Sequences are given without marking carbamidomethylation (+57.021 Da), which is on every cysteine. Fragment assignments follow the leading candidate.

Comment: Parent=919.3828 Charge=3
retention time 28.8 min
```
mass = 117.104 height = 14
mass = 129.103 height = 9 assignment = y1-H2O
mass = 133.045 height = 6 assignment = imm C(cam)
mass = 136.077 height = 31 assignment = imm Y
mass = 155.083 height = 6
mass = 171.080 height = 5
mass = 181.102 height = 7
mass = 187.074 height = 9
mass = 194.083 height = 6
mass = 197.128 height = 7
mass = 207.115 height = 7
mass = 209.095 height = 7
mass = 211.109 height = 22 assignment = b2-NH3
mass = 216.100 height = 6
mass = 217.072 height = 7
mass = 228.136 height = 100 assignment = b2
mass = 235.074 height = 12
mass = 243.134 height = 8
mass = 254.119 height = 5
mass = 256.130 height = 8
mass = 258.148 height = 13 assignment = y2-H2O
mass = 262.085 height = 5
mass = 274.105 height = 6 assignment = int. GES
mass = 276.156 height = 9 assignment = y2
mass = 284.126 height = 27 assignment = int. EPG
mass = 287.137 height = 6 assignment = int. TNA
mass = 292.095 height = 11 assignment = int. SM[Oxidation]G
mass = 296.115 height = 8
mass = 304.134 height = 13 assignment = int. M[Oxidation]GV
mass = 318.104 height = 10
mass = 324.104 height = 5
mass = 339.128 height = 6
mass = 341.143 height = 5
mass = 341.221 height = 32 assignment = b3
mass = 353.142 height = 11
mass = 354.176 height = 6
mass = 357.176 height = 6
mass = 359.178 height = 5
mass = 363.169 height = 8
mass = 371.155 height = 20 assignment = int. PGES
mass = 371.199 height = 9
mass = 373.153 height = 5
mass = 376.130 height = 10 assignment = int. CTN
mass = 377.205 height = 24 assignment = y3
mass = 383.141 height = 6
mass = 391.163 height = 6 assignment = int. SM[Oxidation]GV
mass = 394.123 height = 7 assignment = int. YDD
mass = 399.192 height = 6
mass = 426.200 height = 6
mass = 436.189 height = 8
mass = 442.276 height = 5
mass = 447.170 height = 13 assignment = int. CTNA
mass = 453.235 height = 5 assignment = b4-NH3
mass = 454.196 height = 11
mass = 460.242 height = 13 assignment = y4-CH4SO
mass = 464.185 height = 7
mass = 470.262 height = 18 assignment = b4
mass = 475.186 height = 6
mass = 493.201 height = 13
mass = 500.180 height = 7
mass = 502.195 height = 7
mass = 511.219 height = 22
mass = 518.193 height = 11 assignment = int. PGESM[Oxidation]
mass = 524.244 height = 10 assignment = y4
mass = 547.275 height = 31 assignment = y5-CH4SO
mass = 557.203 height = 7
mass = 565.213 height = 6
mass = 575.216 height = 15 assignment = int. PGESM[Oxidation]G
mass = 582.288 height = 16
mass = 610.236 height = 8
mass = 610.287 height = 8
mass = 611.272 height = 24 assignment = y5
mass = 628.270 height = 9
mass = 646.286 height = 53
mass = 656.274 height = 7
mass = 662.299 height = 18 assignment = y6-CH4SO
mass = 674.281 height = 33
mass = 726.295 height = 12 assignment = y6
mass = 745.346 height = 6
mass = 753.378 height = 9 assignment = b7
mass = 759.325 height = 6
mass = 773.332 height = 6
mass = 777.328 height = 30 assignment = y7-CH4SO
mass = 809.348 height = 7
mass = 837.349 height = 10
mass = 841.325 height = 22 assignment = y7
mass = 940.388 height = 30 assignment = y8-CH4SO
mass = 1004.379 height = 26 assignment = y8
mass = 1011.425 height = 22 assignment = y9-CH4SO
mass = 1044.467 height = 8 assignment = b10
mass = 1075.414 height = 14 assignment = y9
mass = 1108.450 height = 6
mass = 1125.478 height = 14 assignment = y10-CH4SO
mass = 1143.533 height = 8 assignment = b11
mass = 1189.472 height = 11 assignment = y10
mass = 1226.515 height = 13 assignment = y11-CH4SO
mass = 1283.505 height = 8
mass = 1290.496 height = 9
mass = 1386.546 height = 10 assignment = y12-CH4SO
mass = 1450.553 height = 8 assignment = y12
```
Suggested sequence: VQLEPGESM[Oxidation]GVYCTNAYDDSM[Oxidation]TEK [99%]
Modifications: oxidation on M9 and oxidation on M21
Formula: C113H174N28O46S3
Theoretical neutral mass: 2755.1299 Da
Precursor error: -1.2 ppm
Cleavages seen: 16 of 23
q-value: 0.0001
Protein match: TRPM8 channel-associated factor 3 (LOC100358868, G1SF28)
Position in protein: 115-138
Taxon: Oryctolagus cuniculus
Order not fixed by the main ion series: V1-Q2, P5-E7, S8-G10, C13-T14, E23-K24

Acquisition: Sampled organism(s): Oryctolagus cuniculus. The study asks whether 18 generations of selection for daily weight gain in a paternal rabbit line changed semen traits, the seminal plasma and sperm proteome, and fertility, by comparing two groups re-derived from vitrified embryos. These runs form a spectral library: a pool of seminal plasma from both groups, split into gel slices and run in data-dependent mode to support later SWATH quantification. The peptides come from proteins digested with trypsin. The instrument was TripleTOF 5600.